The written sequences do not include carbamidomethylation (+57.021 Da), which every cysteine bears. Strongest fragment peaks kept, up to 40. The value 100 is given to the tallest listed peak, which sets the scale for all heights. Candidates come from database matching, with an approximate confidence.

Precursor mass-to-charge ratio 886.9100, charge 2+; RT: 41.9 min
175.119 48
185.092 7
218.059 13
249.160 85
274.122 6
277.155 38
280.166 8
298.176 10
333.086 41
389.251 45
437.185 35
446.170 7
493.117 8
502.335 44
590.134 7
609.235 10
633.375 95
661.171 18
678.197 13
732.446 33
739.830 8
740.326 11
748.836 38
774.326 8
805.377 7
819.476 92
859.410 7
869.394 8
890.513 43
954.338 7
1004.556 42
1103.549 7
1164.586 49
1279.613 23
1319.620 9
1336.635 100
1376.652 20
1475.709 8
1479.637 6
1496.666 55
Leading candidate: YLCGDCNASVMLK[+86.0368]R (0.90)
Elemental formula: C73H121N21O24S3; Calculated mass: 1771.8055 Da; Precursor error: -0.1 ppm; Bond coverage: 13 of 13; Precursor neutral mass: 1771.805 Da
Annotated peaks: 175.12: y1, 218.06: CG internal, 249.16: a2, 274.12: LC internal, 277.16: b2, 333.09: CGD internal, 389.25: y2, 437.19: b3, 446.17: LCGD internal, 493.12: CGDC internal, 502.34: y3, 609.24: b5, 633.38: y4, 732.45: y5, 739.83: y12-H2O 2+, 740.33: y12-NH3 2+, 748.84: y12 2+, 805.38: y13 2+, 819.48: y6, 890.51: y7, 954.34: b8, 1004.56: y8, 1164.59: y9, 1279.61: y10, 1319.62: y11-NH3, 1336.64: y11, 1479.64: y12-NH3, 1496.67: y12

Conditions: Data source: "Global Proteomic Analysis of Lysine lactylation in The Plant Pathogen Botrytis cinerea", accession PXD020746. Proteome-wide survey of lysine lactylation in the necrotrophic plant pathogen Botrytis cinerea. Mycelial proteins from a pooled set of cultures were digested, lactylated peptides were enriched with a pan anti-lactyllysine antibody and identified by LC-MS/MS; there is no comparison between conditions. Recorded for this sample: organism: Botrytis cinerea; strain: B05.10; material: mycelium; genotype: wild type; medium: YEPD; extract: anti-lactyllysine enriched tryptic peptides. The proteins were cleaved with trypsin. Data were collected with HCD fragmentation on Q Exactive HF.